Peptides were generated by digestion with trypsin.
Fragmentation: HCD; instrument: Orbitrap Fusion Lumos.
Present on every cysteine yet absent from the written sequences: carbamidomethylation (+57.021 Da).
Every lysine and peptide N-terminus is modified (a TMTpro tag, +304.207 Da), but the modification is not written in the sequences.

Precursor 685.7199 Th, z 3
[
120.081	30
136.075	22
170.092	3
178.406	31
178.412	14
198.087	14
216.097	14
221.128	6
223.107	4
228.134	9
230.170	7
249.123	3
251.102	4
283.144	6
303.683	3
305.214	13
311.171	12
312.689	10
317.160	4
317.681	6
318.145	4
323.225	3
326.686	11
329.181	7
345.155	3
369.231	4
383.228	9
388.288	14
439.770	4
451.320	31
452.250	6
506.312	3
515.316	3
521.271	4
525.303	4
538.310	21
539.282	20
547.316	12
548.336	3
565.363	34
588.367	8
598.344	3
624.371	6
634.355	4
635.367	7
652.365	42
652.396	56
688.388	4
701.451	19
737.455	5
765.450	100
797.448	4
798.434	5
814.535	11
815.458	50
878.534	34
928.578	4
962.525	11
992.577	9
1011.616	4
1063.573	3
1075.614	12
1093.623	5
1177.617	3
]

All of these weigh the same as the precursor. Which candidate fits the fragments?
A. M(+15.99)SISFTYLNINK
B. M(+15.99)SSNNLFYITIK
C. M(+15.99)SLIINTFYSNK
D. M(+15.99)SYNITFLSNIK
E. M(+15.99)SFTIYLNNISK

M(+15.99)SLIINTFYSNK, labeled C. Number of matched b and y ions: 5 for A, 3 for B, 14 for C, 3 for D and 3 for E.

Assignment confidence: 99%
Identified fragments: 451.320 y1 | 565.363 y2 | 652.396 y3 | 815.458 y4 | 962.525 y5 | 1063.573 y6 | 1177.617 y7 | 452.250 b1 | 539.282 b2 | 652.365 b3 | 765.450 b4 | 878.534 b5 | 992.577 b6 | 1093.623 b7 | 548.336 y2-NH3 | 635.367 y3-NH3 | 797.448 y4-H2O | 798.434 y4-NH3 | 521.271 b2-H2O | 588.367 b3-CH4SO | 634.355 b3-H2O | 701.451 b4-CH4SO | 814.535 b5-CH4SO | 928.578 b6-CH4SO | 1075.614 b7-H2O | 624.371 a3 | 737.455 a4 | 198.087 NT-H2O internal | 216.097 NT internal | 221.128 TF-CO internal | 223.107 YS-CO internal | 228.134 IN internal | 249.123 TF internal | 251.102 YS internal | 311.171 INT-H2O internal | 329.181 INT internal | 120.081 immonium F | 136.075 immonium Y | 305.214 cleaved tag